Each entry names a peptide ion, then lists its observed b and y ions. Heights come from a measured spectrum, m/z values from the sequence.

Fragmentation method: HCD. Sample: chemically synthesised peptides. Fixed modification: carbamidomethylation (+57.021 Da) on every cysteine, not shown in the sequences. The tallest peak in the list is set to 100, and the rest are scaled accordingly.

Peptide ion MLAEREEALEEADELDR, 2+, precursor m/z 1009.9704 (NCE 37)
175.119; 100.0 = y(1)
532.273; 70.9 = y(4)
1487.668; 48.5 = b(13)
245.132; 26.7 = b(2)
403.230; 26.3 = y(3)
718.337; 24.4 = y(6)
787.868; 22.1 = y(13)++
1160.543; 20.9 = y(10)
1172.562; 19.4 = b(10)
1418.628; 18.1 = y(12)
859.398; 17.9 = b(7)
1844.822; 17.3 = b(16)
1301.604; 17.1 = b(11)
930.435; 17.1 = b(8)
1089.506; 17.0 = y(9)
847.379; 16.5 = y(7)
1043.519; 15.2 = b(9)
1289.586; 14.9 = y(11)
601.313; 12.7 = b(5)
316.169; 12.3 = b(3)
976.422; 12.2 = y(8)
1616.711; 10.0 = b(14)
647.299; 8.2 = y(5)
445.212; 6.0 = b(4)
290.146; 5.9 = y(2)
730.355; 5.4 = b(6)
586.784; 5.1 = b(10)++
1372.641; 5.0 = b(12)
465.721; 3.5 = b(8)++
944.450; 3.0 = y(16)++
887.908; 2.8 = y(15)++

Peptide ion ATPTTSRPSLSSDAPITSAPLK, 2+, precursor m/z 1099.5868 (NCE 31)
1099.574; 100.0 = b(11)
1099.599; 100.0 = y(11)
357.250; 38.5 = y(3)
1301.633; 17.8 = b(13)
1372.670; 12.4 = b(14)
1841.924; 11.4 = b(19)
897.540; 7.8 = y(9)
1013.544; 6.6 = y(20)++
147.113; 6.5 = y(1)
428.287; 5.6 = y(4)
616.366; 5.2 = y(6)
715.373; 5.1 = b(7)
1582.807; 4.4 = b(16)
260.197; 3.8 = y(2)
515.319; 3.8 = y(5)
1770.887; 3.2 = b(18)
1483.800; 3.1 = y(15)
826.503; 3.1 = y(8)
686.839; 2.8 = b(14)++
1186.606; 2.2 = b(12)
1186.631; 2.2 = y(12)
735.365; 1.8 = b(15)++
1683.855; 1.7 = b(17)
1012.542; 1.4 = b(10)
1012.567; 1.4 = y(10)
173.092; 0.7 = b(2)

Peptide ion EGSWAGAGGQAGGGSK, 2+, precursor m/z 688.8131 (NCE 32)
846.406; 100.0 = y(11)
917.444; 53.2 = y(12)
718.348; 44.9 = y(9)
789.385; 20.3 = y(10)
405.209; 17.4 = y(5)
476.246; 14.6 = y(6)
661.326; 10.9 = y(8)
274.103; 6.5 = b(3)
348.188; 6.2 = y(4)
1103.523; 4.0 = y(13)
291.166; 3.6 = y(3)
604.305; 3.4 = y(7)
531.220; 3.3 = b(5)
187.071; 2.4 = b(2)
147.113; 2.4 = y(1)
460.183; 2.0 = b(4)
234.145; 1.4 = y(2)
1190.555; 1.3 = y(14)

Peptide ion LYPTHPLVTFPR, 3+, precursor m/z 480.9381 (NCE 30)
829.493; 100.0 = y(7)
582.830; 40.8 = y(10)++
483.780; 25.2 = y(8)++
619.356; 11.7 = y(5)
520.288; 10.7 = y(4)
415.250; 8.9 = y(7)++
277.155; 8.3 = b(2)
732.440; 7.7 = y(6)
664.362; 5.4 = y(11)++
966.552; 5.2 = y(8)
534.303; 4.6 = y(9)++
272.172; 3.3 = y(2)
419.240; 3.0 = y(3)
1067.600; 2.1 = y(9)
175.119; 1.6 = y(1)

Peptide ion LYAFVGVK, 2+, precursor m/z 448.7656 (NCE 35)
620.377; 100.0 = y(6)
147.113; 51.2 = y(1)
783.440; 42.6 = y(7)
303.203; 39.4 = y(3)
402.271; 23.3 = y(4)
277.155; 20.8 = b(2)
549.340; 19.0 = y(5)
246.181; 6.5 = y(2)

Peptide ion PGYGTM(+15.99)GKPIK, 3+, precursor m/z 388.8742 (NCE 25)
534.281; 100.0 = y(10)++
357.250; 38.2 = y(3)
147.113; 32.5 = y(1)
424.239; 31.9 = y(8)++
505.771; 31.8 = y(9)++
542.366; 25.1 = y(5)
155.081; 23.5 = b(2)
847.471; 17.5 = y(8)
509.755; 14.4 = b(10)++
808.366; 10.1 = b(8)
476.214; 9.7 = b(5)
689.401; 9.2 = y(6)
453.213; 8.8 = b(9)++
345.204; 8.7 = y(6)++
395.728; 8.4 = y(7)++
318.145; 6.6 = b(3)
375.166; 6.4 = b(4)
260.197; 4.2 = y(2)
790.449; 3.2 = y(7)
680.271; 3.1 = b(7)
271.687; 2.4 = y(5)++
623.249; 2.3 = b(6)
485.345; 1.4 = y(4)
404.687; 1.1 = b(8)++